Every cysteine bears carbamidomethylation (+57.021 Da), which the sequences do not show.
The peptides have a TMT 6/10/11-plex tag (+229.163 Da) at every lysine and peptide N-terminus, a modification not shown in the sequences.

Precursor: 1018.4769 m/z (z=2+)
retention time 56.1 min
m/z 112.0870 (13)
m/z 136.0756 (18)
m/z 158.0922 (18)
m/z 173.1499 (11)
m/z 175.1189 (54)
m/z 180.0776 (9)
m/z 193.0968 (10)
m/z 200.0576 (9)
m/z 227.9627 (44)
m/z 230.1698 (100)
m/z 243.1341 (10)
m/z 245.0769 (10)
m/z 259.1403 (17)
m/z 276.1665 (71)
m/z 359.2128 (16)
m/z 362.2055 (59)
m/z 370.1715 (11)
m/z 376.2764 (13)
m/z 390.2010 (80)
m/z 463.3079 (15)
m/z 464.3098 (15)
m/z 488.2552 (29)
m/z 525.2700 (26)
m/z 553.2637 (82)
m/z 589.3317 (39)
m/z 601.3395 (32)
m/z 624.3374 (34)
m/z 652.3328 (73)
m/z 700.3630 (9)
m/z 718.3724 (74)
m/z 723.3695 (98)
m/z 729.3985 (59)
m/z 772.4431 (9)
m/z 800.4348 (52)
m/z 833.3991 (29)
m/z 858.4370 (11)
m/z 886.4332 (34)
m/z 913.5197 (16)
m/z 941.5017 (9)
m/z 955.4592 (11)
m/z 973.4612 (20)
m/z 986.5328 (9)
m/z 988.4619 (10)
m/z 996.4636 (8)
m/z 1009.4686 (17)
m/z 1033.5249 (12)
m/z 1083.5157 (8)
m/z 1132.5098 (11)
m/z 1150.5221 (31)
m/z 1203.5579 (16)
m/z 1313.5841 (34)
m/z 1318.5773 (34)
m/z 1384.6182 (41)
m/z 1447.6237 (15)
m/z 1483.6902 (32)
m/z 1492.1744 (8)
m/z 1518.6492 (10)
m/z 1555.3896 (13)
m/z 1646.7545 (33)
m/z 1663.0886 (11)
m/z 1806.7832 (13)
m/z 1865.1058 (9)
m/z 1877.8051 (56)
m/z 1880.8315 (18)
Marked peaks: 175.1189 (y1), 276.1665 (y2), 589.3317 (y5), 718.3724 (y6), 833.3991 (y7), 1150.5221 (y10), 1313.5841 (y11), 1384.6182 (y12), 1483.6902 (y13), 1646.7545 (y14), 390.2010 (b1), 553.2637 (b2), 652.3328 (b3), 723.3695 (b4), 886.4332 (b5), 973.4612 (b6), 1203.5579 (b8), 1318.5773 (b9), 1447.6237 (b10), 1518.6492 (b11), 158.0922 (y1-NH3), 259.1403 (y2-NH3), 700.3630 (y6-H2O), 1132.5098 (y10-H2O), 955.4592 (b6-H2O), 362.2055 (a1), 525.2700 (a2), 624.3374 (a3), 858.4370 (a5), 1009.4686 (precursor-H2O++), 243.1341 (IE internal), 245.0769 (ED internal), 112.0870 (imm. R-NH3), 136.0756 (imm. Y), 230.1698 (tag ion)
Match: CYVAYSTEDEAIETR - near certain, 99%
Elemental formula: C84[13C]4H135N20[15N]O32S
Calculated monoisotopic mass: 2034.9407 Da
Share of listed intensity explained: 70%
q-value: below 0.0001
Protein match: Acinus, isoform A (Acn, Q9VJ12)
Position in protein: 486-500
Precursor neutral mass: 2034.939 Da
Residues whose order the peaks leave open: T7-E8, I12-E13

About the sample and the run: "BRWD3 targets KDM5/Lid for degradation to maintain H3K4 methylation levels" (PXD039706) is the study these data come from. The specimen is from Drosophila melanogaster. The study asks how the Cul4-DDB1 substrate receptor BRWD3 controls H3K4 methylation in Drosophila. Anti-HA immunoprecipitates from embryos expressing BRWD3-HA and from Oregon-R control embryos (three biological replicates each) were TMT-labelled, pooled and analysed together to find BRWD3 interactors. Enzyme used for proteolysis: trypsin. The fragmentation method was HCD, and the measurements were made on Orbitrap Fusion.